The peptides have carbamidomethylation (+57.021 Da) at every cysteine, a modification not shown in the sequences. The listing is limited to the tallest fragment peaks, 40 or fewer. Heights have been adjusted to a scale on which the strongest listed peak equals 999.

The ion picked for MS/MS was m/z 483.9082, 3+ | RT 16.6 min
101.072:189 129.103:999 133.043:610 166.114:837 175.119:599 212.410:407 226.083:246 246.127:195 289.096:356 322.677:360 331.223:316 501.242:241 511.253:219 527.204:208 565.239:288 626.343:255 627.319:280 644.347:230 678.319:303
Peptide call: QDGKDYVPTDRR, probability 0.90
PTMs: none
Calculated monoisotopic mass: 1448.7008 Da
Cleavages seen: 4 of 11
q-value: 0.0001
Assignments:
101.072	a1
166.114	y2 2+
175.119	y1
226.083	b2-H2O
322.677	y5 2+
331.223	y2
511.253	y8 2+
527.204	b5-NH3
626.343	y5-H2O
627.319	y5-NH3
644.347	y5

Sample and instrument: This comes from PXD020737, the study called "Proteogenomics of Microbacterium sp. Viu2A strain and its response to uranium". Species of origin: Microbacterium sp. Cleaved with trypsin. The instrument used was Q Exactive HF.